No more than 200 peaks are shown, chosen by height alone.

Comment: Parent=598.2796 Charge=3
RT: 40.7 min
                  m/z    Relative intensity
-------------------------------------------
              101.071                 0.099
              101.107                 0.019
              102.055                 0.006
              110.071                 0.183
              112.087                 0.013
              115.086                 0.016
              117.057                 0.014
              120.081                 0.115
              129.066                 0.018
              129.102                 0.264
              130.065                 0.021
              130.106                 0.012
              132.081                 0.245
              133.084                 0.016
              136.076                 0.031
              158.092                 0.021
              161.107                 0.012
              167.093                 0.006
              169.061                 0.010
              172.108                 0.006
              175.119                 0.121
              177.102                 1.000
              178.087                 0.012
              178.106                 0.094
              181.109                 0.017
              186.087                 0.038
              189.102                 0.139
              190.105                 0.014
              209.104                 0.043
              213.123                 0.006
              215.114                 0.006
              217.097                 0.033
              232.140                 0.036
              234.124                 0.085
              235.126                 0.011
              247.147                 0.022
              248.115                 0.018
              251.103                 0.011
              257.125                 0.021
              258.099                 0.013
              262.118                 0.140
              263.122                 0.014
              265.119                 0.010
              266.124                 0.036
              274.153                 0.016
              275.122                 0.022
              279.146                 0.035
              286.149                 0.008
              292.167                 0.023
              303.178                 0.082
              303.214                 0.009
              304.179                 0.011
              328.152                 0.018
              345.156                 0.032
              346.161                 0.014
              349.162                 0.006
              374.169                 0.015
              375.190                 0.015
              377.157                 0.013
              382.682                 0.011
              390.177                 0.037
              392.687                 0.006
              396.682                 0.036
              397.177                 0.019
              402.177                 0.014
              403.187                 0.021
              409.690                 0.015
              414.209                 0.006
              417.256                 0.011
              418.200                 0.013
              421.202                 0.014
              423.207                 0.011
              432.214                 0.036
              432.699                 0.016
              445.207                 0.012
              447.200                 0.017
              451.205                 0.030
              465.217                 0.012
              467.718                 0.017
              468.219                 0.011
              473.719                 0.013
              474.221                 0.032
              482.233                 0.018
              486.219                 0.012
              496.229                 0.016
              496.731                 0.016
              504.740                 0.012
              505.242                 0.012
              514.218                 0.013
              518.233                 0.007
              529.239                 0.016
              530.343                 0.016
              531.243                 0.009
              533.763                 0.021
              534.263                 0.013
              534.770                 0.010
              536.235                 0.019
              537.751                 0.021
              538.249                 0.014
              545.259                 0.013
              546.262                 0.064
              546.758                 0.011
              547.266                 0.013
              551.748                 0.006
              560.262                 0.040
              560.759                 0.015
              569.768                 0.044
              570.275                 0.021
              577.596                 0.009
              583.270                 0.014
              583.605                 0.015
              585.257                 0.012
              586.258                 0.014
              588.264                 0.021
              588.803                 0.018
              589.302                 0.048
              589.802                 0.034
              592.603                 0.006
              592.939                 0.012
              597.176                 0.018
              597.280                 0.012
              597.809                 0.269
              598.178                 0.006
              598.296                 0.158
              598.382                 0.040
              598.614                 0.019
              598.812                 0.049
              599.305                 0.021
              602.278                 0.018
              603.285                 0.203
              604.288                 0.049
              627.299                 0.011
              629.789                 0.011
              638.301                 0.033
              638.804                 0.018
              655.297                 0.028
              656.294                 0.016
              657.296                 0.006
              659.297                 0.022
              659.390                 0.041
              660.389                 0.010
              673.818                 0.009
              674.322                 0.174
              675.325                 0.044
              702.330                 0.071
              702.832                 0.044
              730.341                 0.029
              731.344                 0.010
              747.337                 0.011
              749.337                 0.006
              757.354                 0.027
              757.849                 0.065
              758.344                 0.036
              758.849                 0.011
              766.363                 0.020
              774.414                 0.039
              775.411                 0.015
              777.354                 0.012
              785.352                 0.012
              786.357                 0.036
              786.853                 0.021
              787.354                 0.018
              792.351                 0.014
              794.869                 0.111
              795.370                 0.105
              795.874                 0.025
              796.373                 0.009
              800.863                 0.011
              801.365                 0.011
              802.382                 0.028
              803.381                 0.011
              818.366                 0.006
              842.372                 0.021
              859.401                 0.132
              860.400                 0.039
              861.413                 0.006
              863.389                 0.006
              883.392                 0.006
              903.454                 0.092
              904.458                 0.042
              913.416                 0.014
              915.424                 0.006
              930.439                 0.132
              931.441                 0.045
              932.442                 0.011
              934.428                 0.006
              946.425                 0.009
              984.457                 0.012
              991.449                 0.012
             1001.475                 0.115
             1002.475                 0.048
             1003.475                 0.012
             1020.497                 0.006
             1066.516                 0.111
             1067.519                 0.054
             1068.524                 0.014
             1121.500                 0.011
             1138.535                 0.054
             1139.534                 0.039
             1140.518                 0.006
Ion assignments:
y1 +R	175.12
y2 +G	232.14
y3 +A	303.18
y5 +NE	546.26
y6 +G	603.29
y7 +A	674.32
y8 +Q	802.38
y9 +G	859.40
y10 +A	930.44
y11 +A	1001.48
y12 +H	1138.54
y12++	569.77
y13++ +H	638.30
y14++ +A	673.82
y15++ +G	702.33
y16++ +Q	766.36
y17++ +G	794.87
b2 +(cam)-FG	262.12
b3 +Q	390.18
b4 +G	447.20
b5 +A	518.23
b6 +H	655.30
b6++	328.15
b7 +H	792.35
b7++	396.68
b8 +A	863.39
b9 +A	934.43
b9++	467.72
b10 +G	991.45
b10++	496.23
b11++ +Q	560.26
y1-NH3	158.09
y2-NH3	215.11
y3-NH3	286.15
y4-H2O	414.21
y5-NH3	529.24
y5-NH3++	265.12
y6-NH3	586.26
y8-NH3	785.35
y8-H2O++	392.69
y9-NH3	842.37
y9-H2O++	421.20
y10-NH3	913.42
y11-NH3	984.46
y12-NH3	1121.50
y13-NH3++	629.79
y16-H2O++	757.35
y16-NH3++	757.85
y17-NH3++	786.36
b11-NH3++	551.75
a1	177.10
a2	234.12
a6	627.30
parent-NH3+++	592.60
int. GA	129.07
int. AH-CO	181.11
int. GQ	186.09
int. AH	209.10
int. QGA	257.13
int. GAH	266.12
int. AHH	346.16
int. GAHH	403.19
Imm-Q	101.07
Imm-E	102.06
Imm-H	110.07
Imm-R-NH3	112.09
Imm-F	120.08
a1 13C	178.11
a2 13C	235.13
b2 13C	263.12
y3 13C	304.18
b9++ 13C	468.22
b10++ 13C	496.73
y5 13C	547.27
b11++ 13C	560.76
y12++ 13C	570.28
parent-NH3+++ 13C	592.94
y6 13C	604.29
y13++ 13C	638.80
y7 13C	675.33
y15++ 13C	702.83
y16-NH3++ 13C	758.34
y16-NH3++ 13C2	758.85
y17-NH3++ 13C	786.85
y17-NH3++ 13C2	787.35
y17++ 13C	795.37
y17++ 13C2	795.87
y17++ 13C3	796.37
y8 13C	803.38
y9 13C	860.40
y10 13C	931.44
y10 13C2	932.44
y11 13C	1002.48
y11 13C2	1003.48
y12 13C	1139.53
Possible peptides:
- (cam)-FGQGAHHAAGQAGNEAGR (prob. 90%)
Theoretical neutral mass: 1791.8149 Da
Intensity explained: 61%
Backbone bonds with an ion: 16 of 17
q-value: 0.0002
Source protein: Suprabasin (SBSN, Q6UWP8)
Species: Homo sapiens
Observed mass: 1791.817 Da
Stretches of unproven order: N14-E15

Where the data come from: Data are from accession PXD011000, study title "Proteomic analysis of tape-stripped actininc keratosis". Source species: Homo sapiens. Sample details: material: skin stratum corneum (tape strip); clinical group: actinic keratosis lesion. The proteins underwent trypsin digestion. Fragmentation was carried out by HCD, with Q Exactive as the instrument.